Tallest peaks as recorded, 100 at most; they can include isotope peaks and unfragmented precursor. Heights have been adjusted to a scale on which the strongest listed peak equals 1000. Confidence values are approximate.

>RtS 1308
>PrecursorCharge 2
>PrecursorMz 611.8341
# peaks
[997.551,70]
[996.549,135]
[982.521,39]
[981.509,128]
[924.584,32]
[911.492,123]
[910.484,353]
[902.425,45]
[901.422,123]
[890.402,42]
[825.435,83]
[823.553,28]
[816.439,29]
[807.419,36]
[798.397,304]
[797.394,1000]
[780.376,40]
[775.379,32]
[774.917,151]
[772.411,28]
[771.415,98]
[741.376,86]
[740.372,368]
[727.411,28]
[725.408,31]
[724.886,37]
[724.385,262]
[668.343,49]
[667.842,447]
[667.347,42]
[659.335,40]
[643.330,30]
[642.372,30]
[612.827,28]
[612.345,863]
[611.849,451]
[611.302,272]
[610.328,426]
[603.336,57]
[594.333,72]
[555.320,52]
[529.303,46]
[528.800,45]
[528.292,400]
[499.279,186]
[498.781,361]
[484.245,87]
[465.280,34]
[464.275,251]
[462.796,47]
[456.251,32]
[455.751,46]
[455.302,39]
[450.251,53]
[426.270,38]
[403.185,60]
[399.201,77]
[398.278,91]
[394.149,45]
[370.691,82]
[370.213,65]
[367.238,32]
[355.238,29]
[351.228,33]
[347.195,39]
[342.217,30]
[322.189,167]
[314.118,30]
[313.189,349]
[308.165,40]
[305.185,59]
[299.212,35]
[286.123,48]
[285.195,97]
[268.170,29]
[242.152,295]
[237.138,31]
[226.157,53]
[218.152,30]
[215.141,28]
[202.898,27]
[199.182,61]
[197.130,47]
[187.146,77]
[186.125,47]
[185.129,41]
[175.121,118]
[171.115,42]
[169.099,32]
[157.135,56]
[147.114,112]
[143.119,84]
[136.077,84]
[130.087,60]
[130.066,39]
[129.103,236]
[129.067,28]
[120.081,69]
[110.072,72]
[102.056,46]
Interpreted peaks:
mz,ion
129.067,b2
175.121,y1
242.152,b3
268.170,int. IGP
285.195,a4
313.189,b4
355.238,int. GLAI
370.691,y7^2+
398.278,a5
399.201,y8^2+
426.270,b5
528.292,y5
740.372,y7
741.376,y7 13C
780.376,y8-NH3
797.394,y8
798.397,y8 13C
910.484,y9
911.492,y9 13C
981.509,y10
982.521,y10 13C
Assignment: AGLAIGPDGPQAR (confidence 99%)
Mass error: +5.8 ppm; Intensity explained: 35%; Backbone bonds with an ion: 7 of 12; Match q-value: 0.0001; Protein match: Methyltransferase type 11 domain-containing protein (C3Y92_20295, A0A4P6HSC7); Protein positions: 245-257; Neutral mass: 1221.654 Da; Residues the ladder does not order: A1-G2, P7-D8, G9-A12

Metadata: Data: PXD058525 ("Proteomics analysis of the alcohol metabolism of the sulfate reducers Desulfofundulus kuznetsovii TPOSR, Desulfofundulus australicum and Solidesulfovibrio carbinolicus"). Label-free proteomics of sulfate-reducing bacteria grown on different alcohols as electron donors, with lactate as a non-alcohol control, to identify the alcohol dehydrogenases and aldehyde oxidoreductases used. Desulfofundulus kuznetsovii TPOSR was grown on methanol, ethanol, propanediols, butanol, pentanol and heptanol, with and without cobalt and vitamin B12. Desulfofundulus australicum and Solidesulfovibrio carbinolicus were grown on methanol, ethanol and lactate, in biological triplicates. Conditions of this sample: material: cells; genotype: wild type; treatment: electron donor: methanol; dose: 20 mM; medium: sulfate basal medium with cobalt and vitamin B12; time: mid-exponential phase. The sample was digested using trypsin. Note that the data were acquired on Orbitrap Exploris 480 with HCD fragmentation.